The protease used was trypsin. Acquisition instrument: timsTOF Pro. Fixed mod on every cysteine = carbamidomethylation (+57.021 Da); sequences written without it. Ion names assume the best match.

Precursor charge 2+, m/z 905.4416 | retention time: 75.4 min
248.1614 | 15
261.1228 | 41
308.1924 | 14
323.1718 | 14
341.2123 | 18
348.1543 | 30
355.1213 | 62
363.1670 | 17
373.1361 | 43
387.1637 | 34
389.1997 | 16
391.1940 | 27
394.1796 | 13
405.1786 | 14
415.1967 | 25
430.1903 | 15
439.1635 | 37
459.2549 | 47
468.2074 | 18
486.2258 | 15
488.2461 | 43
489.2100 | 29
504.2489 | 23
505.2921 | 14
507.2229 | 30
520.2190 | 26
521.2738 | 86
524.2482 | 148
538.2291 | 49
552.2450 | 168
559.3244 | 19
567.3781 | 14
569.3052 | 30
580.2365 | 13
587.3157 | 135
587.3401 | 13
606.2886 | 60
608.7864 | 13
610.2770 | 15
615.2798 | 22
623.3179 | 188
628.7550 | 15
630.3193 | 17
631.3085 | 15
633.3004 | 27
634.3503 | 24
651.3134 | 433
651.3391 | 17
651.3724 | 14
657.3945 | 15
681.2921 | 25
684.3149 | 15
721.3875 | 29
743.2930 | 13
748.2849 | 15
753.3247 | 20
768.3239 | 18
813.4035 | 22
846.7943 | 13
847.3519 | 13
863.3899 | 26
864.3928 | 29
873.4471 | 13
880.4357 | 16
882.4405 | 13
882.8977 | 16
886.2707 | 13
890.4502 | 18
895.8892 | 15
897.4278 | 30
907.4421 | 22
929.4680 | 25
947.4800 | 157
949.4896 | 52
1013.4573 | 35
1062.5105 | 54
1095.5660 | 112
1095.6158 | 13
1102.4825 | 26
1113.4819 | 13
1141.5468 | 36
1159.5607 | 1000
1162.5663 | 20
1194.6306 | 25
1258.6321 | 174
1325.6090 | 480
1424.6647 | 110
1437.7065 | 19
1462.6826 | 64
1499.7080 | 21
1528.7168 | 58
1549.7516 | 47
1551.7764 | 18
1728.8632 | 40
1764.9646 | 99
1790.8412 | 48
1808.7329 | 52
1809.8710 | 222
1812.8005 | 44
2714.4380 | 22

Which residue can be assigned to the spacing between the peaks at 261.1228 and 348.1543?
Peak-to-peak difference 87.0315; matches serine (S), residue mass 87.0320.

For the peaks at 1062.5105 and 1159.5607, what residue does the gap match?
The interval measures 97.0502 and matches proline (P), residue mass 97.0528.

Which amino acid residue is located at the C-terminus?
It is lysine (K).

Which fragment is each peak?
1159.56 -> y10+, 651.31 -> b6+, 1809.87 -> p+, 623.32 -> a6+, 1258.63 -> y11+, 552.25 -> b5+, 947.48 -> y8+, 524.25 -> a5+, 587.32 -> b6-CH4SO+, 1095.57 -> y10-CH4SO+, 521.27 -> y4+, 1062.51 -> y9+, 1549.75 -> y14+, 488.25 -> b5-CH4SO+, 261.12 -> b2+, 1141.55 -> y10-H2O+, 387.16 -> b4-H2O+, 348.15 -> b3+, 721.39 -> y6+, 633.30 -> b6-H2O+, 391.19 -> internal-SGFV, 863.39 -> b8+, 1194.63 -> y11-CH4SO+, 929.47 -> y8-H2O+, 634.35 -> y5+, 504.25 -> y4-NH3+, 405.18 -> b4+

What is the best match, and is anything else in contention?
M[Oxidation]LSGFVPDPESLNM[Oxidation]LK [99%]

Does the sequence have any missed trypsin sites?
There are none.

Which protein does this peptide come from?
Alpha-2-macroglobulin-like (LOC116038988, A0A8C9XM70, Sander lucioperca), residues 1372 to 1387; number of other genes with the same peptide: 7.

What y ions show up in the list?
y4, y5, y6, y8, y9, y10, y11 and y14.